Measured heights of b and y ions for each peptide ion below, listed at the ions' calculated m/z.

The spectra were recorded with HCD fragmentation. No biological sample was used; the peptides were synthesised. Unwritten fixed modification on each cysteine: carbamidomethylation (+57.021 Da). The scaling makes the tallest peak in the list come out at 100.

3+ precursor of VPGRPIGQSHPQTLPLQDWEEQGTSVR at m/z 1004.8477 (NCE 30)
175.119: 7% y1
339.208: 4% b7^2+
410.251: 7% b4
515.283: 19% b10^2+
519.289: 7% y5
563.809: 4% b11^2+
627.839: 26% b12^2+
647.347: 11% y6
678.363: 33% b13^2+
734.905: 70% b14^2+
772.871: 19% y13^2+
776.390: 11% y7
805.468: 4% b8
829.413: 4% y14^2+
839.973: 11% b16^2+
892.500: 11% b9
904.002: 11% b17^2+
905.432: 11% y8
961.516: 19% b18^2+
992.492: 37% y17^2+
1029.559: 100% b10
1091.512: 26% y9
1206.539: 22% y10
1334.597: 11% y11
1447.681: 4% y12
1468.802: 11% b14
1544.734: 78% y13
1657.818: 4% y14
1758.866: 4% y15

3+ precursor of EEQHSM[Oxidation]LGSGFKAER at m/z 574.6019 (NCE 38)
175.119: 55% y1
252.150: 17% y4^2+
259.092: 9% b2
304.162: 14% y2
325.685: 15% y5^2+
354.195: 16% y6^2+
375.199: 100% y3
379.642: 2% b6^2+
387.151: 3% b3
397.711: 23% y7^2+
426.222: 23% y8^2+
482.764: 15% y9^2+
503.294: 81% y4
524.210: 9% b4
599.798: 7% y11^2+
611.242: 15% b5
650.362: 29% y5
668.327: 8% y12^2+
707.383: 56% y6
758.277: 8% b6
794.416: 42% y7
851.437: 95% y8
964.521: 33% y9
1198.589: 3% y11

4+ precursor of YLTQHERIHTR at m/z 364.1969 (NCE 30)
175.119: 15% y1
207.116: 2% y3^2+
276.167: 6% y2
277.155: 2% b2
316.842: 15% y7^3+
341.709: 12% y5^2+
347.854: 4% b8^3+
393.211: 26% y9^3+
393.540: 15% b9^3+
406.230: 30% y6^2+
413.226: 7% y3
430.906: 13% y10^3+
474.760: 100% y7^2+
521.277: 7% b8^2+
526.310: 7% y4
538.789: 58% y8^2+
589.313: 100% y9^2+
589.807: 56% b9^2+

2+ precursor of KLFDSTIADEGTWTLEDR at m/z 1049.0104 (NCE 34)
175.119: 88% y1
242.186: 19% b2
290.146: 43% y2
389.255: 23% b3
419.188: 19% y3
504.282: 35% b4
532.273: 15% y4
591.314: 9% b5
633.320: 26% y5
692.361: 17% b6
805.445: 16% b7
819.400: 23% y6
876.483: 10% b8
920.447: 12% y7
977.469: 58% y8
991.509: 14% b9
1106.511: 80% y9
1221.538: 49% y10
1292.575: 100% y11
1405.659: 29% y12
1506.707: 10% y13
1593.739: 5% y14

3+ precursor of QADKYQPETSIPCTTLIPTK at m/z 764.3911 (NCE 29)
147.113: 3% y1
200.103: 2% b2
248.160: 3% y2
315.130: 1% b3
345.213: 36% y3
458.297: 7% y4
480.725: 5% b8^2+
515.784: 55% y9^2+
531.249: 5% b9^2+
571.381: 2% y5
572.326: 2% y10^2+
574.765: 6% b10^2+
606.288: 4% b5
672.429: 3% y6
734.347: 16% b6
773.477: 8% y7
917.438: 1% b16^2+
933.507: 6% y8
960.442: 3% b8
1030.560: 100% y9
1061.490: 1% b9
1148.522: 5% b10
1230.676: 3% y11
1261.606: 8% b11
1331.724: 2% y12

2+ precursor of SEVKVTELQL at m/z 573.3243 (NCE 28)
132.102: 17% y1
217.082: 42% b2
260.160: 25% y2
316.150: 8% b3
373.245: 4% y3
387.206: 11% b7^2+
443.748: 18% b8^2+
444.245: 10% b4
507.777: 8% b9^2+
543.314: 14% b5
603.335: 2% y5
644.361: 12% b6
773.404: 100% b7
830.498: 7% y7
886.488: 68% b8
929.567: 11% y8
1014.547: 18% b9

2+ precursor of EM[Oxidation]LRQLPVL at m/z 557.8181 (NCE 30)
132.102: 18% y1
231.170: 6% y2
277.085: 3% b2
328.223: 42% y3
337.668: 6% b5^2+
394.210: 45% b6^2+
442.737: 54% b7^2+
492.271: 8% b8^2+
546.270: 3% b4
674.329: 12% b5
725.467: 2% y6
787.413: 100% b6
838.551: 7% y7
983.534: 19% b8

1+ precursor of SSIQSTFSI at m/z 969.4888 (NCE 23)
288.155: 12% b3
416.214: 71% b4
503.246: 40% b5
554.282: 50% y5
604.294: 46% b6
682.341: 67% y6
751.362: 100% b7
795.425: 17% y7
838.394: 60% b8

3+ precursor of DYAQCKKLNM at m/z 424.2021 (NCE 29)
150.058: 10% y1
264.101: 4% y2
279.098: 7% b2
377.185: 1% y3
397.207: 6% y6^2+
461.236: 6% y7^2+
496.754: 100% y8^2+
504.253: 2% b8^2+
505.280: 4% y4
561.274: 1% b9^2+
578.286: 10% y9^2+
633.375: 3% y5
793.406: 10% y6

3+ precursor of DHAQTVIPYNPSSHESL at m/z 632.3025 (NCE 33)
110.071: 37% imm H
132.102: 43% y1
219.134: 15% y2
253.093: 58% b2
277.122: 6% b5^2+
324.130: 31% b3
326.656: 10% b6^2+
330.153: 4% y6^2+
348.177: 4% y3
378.680: 32% y7^2+
431.725: 4% b8^2+
435.701: 4% y8^2+
452.189: 34% b4
485.235: 21% y4
553.237: 65% b5
565.759: 20% y10^2+
572.267: 15% y5
622.301: 3% y11^2+
652.305: 100% b6
659.299: 11% y6
756.352: 78% y7
765.389: 76% b7
870.395: 22% y8
1025.505: 3% b9
1033.458: 7% y9
1130.511: 20% y10

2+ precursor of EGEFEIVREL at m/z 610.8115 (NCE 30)
132.102: 5% y1
187.071: 16% b2
316.114: 26% b3
417.246: 53% y3
516.314: 89% y4
629.398: 100% y5
758.441: 79% y6
905.509: 63% y7
1034.552: 5% y8
1091.573: 5% y9